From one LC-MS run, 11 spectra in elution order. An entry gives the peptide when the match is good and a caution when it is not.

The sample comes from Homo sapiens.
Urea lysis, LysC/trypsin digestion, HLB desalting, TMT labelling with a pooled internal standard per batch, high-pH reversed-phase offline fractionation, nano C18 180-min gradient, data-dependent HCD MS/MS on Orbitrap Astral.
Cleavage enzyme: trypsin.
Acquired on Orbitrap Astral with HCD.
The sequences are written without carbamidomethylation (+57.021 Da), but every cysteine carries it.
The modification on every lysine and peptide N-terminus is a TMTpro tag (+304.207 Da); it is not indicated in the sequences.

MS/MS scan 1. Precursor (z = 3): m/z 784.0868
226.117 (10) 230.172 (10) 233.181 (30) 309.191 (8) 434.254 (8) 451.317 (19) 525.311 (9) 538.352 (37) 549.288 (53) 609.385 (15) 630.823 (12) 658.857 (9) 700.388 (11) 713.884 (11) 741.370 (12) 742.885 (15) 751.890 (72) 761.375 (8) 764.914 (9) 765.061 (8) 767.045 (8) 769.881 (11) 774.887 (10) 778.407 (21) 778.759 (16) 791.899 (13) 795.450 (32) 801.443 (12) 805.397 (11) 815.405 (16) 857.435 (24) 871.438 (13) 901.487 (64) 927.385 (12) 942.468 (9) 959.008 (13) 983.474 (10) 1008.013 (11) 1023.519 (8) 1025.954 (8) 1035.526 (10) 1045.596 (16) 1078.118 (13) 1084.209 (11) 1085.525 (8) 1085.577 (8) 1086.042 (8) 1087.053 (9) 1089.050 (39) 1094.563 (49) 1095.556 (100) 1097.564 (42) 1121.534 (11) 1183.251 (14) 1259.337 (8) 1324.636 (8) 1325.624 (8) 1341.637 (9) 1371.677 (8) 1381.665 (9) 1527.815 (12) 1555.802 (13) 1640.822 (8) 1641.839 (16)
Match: EDLRPSAPQQEGEASK
Probability correct: 90%
Precursor neutral mass: 2349.239 Da
Assigned peaks: 451.317: y1, 538.352: y2, 609.385: y3, 795.450: y5, 901.487: y14 2+, 959.008: y15 2+, 434.254: b1, 549.288: b2, 713.884: b10 2+, 1555.802: b11, 778.407: b11 2+, 871.438: b13 2+, 1035.526: y7-NH3, 630.823: y9-NH3 2+, 801.443: b4-NH3, 769.881: b11-NH3 2+, 1527.815: a11

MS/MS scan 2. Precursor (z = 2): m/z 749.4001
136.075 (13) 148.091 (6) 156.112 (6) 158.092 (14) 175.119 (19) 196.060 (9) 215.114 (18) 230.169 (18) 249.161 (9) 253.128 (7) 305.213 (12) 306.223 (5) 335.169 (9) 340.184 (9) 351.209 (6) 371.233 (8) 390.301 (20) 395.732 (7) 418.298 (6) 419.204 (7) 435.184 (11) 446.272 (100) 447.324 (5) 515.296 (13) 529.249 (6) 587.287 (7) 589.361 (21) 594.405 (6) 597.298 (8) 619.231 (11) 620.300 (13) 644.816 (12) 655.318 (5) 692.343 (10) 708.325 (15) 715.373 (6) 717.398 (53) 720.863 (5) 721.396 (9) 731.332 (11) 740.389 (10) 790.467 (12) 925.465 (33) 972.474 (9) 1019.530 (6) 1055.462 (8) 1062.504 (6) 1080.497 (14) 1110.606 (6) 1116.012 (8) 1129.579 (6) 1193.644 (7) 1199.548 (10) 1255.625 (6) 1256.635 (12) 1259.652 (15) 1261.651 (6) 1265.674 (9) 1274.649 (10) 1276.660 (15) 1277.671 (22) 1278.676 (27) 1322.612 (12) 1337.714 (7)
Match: IETAAM(+15.99)DGTLR
Probability correct: 90%
Precursor neutral mass: 1496.786 Da
Assigned peaks: 175.119: y1, 446.272: y4, 1080.497: y10, 418.298: b1, 790.467: b5, 158.092: y1-NH3, 715.373: y7-CH4SO, 390.301: a1, 717.398: precursor-CH4SO 2+, 740.389: precursor-H2O 2+, 305.213: whole tag

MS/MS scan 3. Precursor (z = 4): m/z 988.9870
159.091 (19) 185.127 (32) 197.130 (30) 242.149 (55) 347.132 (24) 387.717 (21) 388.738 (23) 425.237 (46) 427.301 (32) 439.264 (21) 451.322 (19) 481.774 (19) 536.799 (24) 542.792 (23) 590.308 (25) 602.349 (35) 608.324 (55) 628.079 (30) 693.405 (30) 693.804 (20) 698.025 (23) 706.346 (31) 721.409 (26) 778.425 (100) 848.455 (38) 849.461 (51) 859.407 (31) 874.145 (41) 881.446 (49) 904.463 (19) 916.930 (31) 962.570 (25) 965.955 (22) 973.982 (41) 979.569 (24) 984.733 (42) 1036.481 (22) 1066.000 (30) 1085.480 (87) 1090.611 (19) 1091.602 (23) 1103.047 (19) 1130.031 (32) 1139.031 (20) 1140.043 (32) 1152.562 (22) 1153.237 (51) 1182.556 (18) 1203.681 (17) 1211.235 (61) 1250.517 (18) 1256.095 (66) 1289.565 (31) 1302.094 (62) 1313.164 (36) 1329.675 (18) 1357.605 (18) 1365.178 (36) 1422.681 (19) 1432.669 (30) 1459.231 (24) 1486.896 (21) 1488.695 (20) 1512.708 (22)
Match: SESIGALQIEQSEESDQGKYECVATNSAGTR
Probability correct: 90%
Precursor neutral mass: 3951.919 Da
Assigned peaks: 706.346: y7, 1036.481: y10, 1139.031: y18 2+, 608.324: b3, 721.409: b4, 778.425: b5, 849.461: b6, 1090.611: b8, 1203.681: b9, 1313.164: b19 2+, 1459.231: b21 2+, 1066.000: y17-NH3 2+, 1130.031: y18-H2O 2+, 1302.094: y21-H2O 2+, 590.308: b3-H2O, 693.405: a4, 984.733: precursor-NH3 4+, 242.149: internal-IGA

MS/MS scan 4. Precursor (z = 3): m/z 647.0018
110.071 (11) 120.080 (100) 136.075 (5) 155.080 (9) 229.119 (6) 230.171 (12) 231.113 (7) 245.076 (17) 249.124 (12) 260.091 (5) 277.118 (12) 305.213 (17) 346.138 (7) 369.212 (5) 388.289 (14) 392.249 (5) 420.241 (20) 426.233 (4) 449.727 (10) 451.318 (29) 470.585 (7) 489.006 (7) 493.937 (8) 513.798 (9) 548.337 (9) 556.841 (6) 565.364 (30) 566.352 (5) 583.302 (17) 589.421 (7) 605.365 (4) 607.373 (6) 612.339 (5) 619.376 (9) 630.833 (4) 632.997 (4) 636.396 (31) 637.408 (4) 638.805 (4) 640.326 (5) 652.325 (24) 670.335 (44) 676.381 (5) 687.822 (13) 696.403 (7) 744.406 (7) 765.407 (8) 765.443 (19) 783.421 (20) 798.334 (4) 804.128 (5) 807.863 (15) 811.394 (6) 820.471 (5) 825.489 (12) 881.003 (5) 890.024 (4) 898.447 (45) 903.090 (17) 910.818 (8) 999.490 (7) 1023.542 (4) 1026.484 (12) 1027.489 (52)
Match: DYSLDEFEANK
Probability correct: 99%
Precursor neutral mass: 1937.984 Da
Assigned peaks: 451.318: y1, 565.364: y2, 636.396: y3, 765.443: y4, 420.241: b1, 583.302: b2, 670.335: b3, 783.421: b4, 898.447: b5, 1027.489: b6, 548.337: y2-NH3, 619.376: y3-NH3, 1023.542: y6-H2O, 652.325: b3-H2O, 765.407: b4-H2O, 392.249: a1, 999.490: a6, 229.119: internal-LD, 245.076: internal-DE, 249.124: internal-EF-CO, 277.118: internal-EF, 120.080: immonium F, 136.075: immonium Y, 305.213: whole tag

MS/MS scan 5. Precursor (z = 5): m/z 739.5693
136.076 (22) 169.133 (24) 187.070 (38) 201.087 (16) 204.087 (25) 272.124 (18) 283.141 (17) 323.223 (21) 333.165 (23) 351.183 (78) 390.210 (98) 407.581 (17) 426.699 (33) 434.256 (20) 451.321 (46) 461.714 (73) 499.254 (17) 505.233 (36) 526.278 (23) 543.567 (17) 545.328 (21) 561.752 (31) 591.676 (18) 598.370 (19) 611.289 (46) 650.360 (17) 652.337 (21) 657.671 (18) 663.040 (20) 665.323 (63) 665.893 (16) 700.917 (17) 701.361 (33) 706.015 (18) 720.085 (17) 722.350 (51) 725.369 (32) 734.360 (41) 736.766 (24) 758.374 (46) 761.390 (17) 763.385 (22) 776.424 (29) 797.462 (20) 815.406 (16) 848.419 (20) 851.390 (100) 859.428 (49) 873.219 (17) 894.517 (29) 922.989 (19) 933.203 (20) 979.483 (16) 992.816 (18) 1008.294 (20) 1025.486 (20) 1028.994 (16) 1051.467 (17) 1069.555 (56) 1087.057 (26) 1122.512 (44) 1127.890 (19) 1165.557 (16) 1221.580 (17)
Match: EACGEAEAVATQCPAPLIHSVEPLTGPVDGGTR
Probability correct: 99%
Precursor neutral mass: 3692.810 Da
Assigned peaks: 390.210: y4, 505.233: y5, 701.361: y7, 351.183: y7 2+, 758.374: y8, 859.428: y9, 1069.555: y11, 761.390: y15 2+, 922.989: y18 2+, 1087.057: y21 2+, 434.256: b1, 665.323: b3, 722.350: b4, 851.390: b5, 1051.467: b7, 1122.512: b8, 1221.580: b9, 526.278: y11-H2O 2+, 187.070: internal-GE, 201.087: internal-EA, 272.124: internal-AEA

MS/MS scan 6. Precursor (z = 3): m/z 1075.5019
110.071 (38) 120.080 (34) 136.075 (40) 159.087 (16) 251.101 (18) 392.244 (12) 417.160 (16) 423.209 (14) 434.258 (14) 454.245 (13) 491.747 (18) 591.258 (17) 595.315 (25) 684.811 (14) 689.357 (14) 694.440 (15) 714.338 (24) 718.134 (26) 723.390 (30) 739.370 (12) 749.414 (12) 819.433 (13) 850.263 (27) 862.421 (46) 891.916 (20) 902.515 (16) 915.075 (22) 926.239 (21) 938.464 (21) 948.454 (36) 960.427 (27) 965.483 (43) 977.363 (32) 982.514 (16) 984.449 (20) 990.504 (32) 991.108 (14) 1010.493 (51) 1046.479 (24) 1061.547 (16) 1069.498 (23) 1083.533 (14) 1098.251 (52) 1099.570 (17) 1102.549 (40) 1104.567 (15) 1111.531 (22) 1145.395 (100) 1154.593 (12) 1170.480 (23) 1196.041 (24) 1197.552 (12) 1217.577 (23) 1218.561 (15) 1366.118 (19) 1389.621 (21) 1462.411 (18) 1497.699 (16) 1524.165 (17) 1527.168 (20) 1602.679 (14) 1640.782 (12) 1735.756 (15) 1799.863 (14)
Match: GWEEGFTEEGASYFIDHNQQTTAFR
Probability correct: 90%
Precursor neutral mass: 3223.484 Da
Assigned peaks: 595.315: y5, 723.390: y6, 965.483: y8, 1102.549: y9, 1217.577: y10, 739.370: y12 2+, 1640.782: y13, 1010.493: b6, 1111.531: b7, 1497.699: b11, 1366.118: b21 2+, 948.454: y8-NH3, 984.449: y17-NH3 2+, 1069.498: precursor-H2O 3+, 417.160: internal-TEEG, 110.071: immonium H, 120.080: immonium F, 136.075: immonium Y

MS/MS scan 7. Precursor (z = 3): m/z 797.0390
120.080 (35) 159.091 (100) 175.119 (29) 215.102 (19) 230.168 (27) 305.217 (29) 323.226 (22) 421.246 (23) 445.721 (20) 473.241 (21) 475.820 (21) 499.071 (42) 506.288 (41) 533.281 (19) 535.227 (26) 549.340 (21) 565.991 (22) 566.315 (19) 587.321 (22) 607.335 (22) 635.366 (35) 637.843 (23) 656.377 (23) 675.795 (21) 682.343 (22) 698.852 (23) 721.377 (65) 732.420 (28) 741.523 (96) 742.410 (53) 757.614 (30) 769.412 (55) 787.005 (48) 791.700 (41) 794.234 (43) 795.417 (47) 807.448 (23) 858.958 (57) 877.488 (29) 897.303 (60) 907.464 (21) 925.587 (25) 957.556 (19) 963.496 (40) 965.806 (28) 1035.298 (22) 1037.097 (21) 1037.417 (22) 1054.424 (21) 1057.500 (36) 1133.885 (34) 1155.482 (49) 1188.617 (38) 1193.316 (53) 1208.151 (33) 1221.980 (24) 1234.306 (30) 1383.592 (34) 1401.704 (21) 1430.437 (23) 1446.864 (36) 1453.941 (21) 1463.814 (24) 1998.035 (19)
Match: SNTNWVDITQDFEEACR
Probability correct: 99%
Precursor neutral mass: 2388.095 Da
Assigned peaks: 175.119: y1, 535.227: y4, 1054.424: y8, 1155.482: y9, 1383.592: y11, 506.288: b2, 607.335: b3, 721.377: b4, 907.464: b5, 120.080: immonium F, 159.091: immonium W, 305.217: whole tag

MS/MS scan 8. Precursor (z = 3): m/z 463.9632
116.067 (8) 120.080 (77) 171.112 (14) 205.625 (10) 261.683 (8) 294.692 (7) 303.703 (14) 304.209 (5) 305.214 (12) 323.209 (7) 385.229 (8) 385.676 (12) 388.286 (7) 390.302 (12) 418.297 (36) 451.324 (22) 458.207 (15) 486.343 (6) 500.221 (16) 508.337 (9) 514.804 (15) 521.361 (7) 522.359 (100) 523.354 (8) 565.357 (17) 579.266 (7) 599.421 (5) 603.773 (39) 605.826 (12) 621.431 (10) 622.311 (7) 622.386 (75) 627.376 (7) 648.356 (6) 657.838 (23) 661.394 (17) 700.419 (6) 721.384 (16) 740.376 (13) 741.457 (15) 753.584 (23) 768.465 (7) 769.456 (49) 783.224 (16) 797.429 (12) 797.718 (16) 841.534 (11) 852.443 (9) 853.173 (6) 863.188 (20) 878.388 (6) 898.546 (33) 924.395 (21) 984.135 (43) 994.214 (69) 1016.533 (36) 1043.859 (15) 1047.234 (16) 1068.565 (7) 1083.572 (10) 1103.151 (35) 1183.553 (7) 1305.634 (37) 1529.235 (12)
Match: IFGFVAK
Probability correct: 99%
Precursor neutral mass: 1388.868 Da
Assigned peaks: 451.324: y1, 522.359: y2, 261.683: y2 2+, 621.431: y3, 418.297: b1, 565.357: b2, 622.386: b3, 769.456: b4, 390.302: a1, 741.457: a4, 120.080: immonium F, 305.214: whole tag

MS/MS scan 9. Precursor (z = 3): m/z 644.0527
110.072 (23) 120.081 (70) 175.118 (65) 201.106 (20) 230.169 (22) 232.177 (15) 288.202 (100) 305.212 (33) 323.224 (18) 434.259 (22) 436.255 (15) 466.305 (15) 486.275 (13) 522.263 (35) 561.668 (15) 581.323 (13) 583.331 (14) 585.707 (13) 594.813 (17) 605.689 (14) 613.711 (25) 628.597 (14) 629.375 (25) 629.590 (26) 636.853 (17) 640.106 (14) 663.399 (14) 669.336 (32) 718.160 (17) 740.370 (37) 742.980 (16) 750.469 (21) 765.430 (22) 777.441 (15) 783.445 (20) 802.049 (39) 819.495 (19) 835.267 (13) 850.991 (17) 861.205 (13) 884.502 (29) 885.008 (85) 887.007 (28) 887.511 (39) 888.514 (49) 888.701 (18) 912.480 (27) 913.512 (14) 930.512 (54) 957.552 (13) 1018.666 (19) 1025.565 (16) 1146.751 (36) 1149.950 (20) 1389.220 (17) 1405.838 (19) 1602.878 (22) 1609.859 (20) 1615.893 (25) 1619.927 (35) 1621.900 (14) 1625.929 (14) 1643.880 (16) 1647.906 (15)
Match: EFMTVLANLKR
Probability correct: 90%
Precursor neutral mass: 1929.136 Da
Assigned peaks: 175.118: y1, 1018.666: y6, 434.259: b1, 581.323: b2, 912.480: b5, 1025.565: b6, 120.081: immonium F, 305.212: whole tag

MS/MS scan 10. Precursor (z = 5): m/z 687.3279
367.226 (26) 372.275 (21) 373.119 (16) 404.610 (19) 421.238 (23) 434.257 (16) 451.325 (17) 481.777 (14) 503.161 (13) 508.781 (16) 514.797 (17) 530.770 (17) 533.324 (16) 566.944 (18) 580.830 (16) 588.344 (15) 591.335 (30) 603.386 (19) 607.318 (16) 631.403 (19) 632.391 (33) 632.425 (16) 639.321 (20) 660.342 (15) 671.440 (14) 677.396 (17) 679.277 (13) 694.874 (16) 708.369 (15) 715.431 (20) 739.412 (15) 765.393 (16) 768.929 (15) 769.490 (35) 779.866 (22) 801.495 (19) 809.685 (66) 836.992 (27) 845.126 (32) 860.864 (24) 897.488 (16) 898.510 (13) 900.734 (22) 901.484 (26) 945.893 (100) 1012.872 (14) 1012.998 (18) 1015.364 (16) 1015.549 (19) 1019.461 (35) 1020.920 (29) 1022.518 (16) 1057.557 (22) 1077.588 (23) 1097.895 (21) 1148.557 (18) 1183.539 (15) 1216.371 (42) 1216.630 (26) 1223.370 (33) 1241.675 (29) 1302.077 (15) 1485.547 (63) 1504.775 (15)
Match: EVVTSEDGSDCPEAMDLGTLSGIGTLDGFR
Probability correct: 60%
Precursor neutral mass: 3431.603 Da
Assigned peaks: 607.318: y5, 708.369: y6, 765.393: y7, 1022.518: y10, 434.257: b1, 533.324: b2, 632.391: b3, 694.874: y14-H2O 2+, 1504.775: y15-NH3, 715.431: b4-H2O

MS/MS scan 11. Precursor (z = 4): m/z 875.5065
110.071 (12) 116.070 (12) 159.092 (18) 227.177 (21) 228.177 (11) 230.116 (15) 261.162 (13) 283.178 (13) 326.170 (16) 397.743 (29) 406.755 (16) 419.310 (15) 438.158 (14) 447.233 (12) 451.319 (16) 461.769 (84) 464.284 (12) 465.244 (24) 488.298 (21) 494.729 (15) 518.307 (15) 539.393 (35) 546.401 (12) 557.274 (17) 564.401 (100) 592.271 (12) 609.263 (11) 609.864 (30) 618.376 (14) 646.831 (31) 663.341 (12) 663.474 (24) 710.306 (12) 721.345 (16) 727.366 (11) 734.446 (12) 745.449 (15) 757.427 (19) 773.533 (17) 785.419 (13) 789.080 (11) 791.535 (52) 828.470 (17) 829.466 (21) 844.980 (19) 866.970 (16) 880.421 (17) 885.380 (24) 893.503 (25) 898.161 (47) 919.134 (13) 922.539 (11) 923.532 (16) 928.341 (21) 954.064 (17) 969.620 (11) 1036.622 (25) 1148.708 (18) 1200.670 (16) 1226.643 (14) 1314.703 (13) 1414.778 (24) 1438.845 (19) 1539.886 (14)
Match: TFQLQLLSPSSSIVPAFNTGTITQVIK
Probability correct: 60%
Precursor neutral mass: 3497.997 Da
Assigned peaks: 451.319: y1, 564.401: y2, 663.474: y3, 791.535: y4, 922.539: b5, 1148.708: b7